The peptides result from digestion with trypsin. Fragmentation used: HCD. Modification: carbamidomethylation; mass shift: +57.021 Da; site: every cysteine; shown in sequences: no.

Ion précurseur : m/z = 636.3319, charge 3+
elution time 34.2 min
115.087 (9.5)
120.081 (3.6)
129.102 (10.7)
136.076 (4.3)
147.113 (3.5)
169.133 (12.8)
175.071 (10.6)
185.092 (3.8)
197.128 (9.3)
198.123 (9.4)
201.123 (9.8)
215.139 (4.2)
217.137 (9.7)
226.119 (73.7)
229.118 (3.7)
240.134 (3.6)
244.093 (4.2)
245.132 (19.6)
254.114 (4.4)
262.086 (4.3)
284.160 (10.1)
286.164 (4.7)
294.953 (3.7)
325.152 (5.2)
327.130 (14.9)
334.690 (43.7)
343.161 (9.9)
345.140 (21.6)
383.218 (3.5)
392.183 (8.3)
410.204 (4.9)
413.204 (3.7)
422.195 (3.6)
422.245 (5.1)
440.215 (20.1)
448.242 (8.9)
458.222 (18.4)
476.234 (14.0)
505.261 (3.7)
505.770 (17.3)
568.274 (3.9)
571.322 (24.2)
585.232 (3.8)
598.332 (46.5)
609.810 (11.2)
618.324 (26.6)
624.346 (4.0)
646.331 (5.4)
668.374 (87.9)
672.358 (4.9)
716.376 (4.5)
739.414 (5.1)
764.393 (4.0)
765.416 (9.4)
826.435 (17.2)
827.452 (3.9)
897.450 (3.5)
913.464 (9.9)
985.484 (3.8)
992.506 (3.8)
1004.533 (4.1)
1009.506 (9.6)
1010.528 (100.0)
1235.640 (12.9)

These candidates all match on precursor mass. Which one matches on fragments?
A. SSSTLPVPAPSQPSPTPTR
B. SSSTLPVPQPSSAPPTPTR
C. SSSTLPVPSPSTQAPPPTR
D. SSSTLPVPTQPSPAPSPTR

SSSTLPVPQPSSAPPTPTR, candidate B.

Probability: 0.99
Explained peaks: 571.322 y5; 286.164 y5++; 668.374 y6; 334.690 y6++; 739.414 y7; 826.435 y8; 913.464 y9; 1010.528 y10; 505.770 y10++; 1235.640 y12; 618.324 y12++; 716.376 y14++; 175.071 b2; 476.234 b5; 672.358 b7; 448.242 y9-H2O++; 992.506 y10-H2O; 609.810 y12-NH3++; 244.093 b3-H2O; 345.140 b4-H2O; 458.222 b5-H2O; 169.133 internal PV-CO; 185.092 internal PS; 197.128 internal PV; 198.123 internal PQ-CO; 215.139 internal TL; 226.119 internal PQ; 343.161 internal PSSA; 410.204 internal PQPS; 440.215 internal PSSAP; 568.274 internal PQPSSA